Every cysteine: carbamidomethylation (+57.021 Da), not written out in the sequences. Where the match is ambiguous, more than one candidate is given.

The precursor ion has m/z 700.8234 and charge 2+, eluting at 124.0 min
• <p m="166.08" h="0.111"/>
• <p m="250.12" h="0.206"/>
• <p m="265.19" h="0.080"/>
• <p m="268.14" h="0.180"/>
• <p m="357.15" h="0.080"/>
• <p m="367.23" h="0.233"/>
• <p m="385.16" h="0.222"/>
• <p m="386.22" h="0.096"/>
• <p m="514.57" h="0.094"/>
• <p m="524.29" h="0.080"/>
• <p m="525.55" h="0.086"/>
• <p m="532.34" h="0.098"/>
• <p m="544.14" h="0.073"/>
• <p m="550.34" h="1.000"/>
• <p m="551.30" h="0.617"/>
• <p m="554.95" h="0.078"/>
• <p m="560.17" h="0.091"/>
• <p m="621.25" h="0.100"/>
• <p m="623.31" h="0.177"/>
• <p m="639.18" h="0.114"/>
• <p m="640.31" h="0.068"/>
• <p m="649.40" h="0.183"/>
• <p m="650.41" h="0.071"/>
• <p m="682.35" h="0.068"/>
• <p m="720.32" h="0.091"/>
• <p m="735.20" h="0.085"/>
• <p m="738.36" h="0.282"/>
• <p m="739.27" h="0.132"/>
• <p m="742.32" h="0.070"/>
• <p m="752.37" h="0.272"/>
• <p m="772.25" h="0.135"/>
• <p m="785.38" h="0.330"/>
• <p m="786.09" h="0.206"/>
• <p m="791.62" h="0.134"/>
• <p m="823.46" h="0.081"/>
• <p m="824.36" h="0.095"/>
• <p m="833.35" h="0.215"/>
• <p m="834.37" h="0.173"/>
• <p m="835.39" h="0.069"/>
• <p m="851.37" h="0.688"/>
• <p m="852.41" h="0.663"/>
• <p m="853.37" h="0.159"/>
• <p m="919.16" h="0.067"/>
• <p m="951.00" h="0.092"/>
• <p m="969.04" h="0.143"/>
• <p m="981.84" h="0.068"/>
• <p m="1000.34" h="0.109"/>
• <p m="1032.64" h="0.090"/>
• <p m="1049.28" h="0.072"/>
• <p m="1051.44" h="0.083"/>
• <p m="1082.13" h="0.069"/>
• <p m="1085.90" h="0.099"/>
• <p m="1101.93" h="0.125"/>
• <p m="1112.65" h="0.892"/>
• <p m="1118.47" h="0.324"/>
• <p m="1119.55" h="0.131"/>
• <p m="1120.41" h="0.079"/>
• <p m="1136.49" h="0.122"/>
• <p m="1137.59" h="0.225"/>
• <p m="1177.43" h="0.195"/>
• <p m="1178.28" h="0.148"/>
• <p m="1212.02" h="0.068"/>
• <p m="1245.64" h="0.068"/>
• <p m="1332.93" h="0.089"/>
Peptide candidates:
1) IDCFSEVPTSVF 0.99
Mods: only the fixed ones
Formula: C63H93N13O21S
Calculated mass: 1399.6330 Da
Matched intensity: 31%
From protein: Nucleolar protein 56 (NOP56, O00567)
Protein positions: 382-393
Peptide ends: one end was not made by the enzyme
Identified fragments:
m/z 166.08: y(1)
m/z 265.19: y(2)
m/z 532.34: y(5)-18
m/z 550.34: y(5)
m/z 623.31: b(5)
m/z 649.40: y(6)
m/z 650.41: y(6) M+1
m/z 752.37: b(6)
m/z 823.46: a(7)
m/z 833.35: b(7)-18
m/z 851.37: b(7)
m/z 1118.47: b(10)-18
m/z 1119.55: b(10)-18 M+1
m/z 1136.49: b(10)

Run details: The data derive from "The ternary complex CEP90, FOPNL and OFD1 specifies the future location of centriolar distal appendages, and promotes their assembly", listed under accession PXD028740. This one is from Homo sapiens. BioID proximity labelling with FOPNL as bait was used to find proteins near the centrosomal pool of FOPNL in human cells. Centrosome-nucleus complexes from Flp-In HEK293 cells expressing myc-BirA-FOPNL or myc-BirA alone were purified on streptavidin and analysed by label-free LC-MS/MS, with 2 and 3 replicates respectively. The sample: strain: HEK293 Flp-In T-REx; material: centrosome-nucleus complexes; extract: streptavidin pull-down (BioID). Proteolysis was carried out with trypsin. Setup: Orbitrap Fusion, CID. Fragment m/z values are accurate only to about 0.5.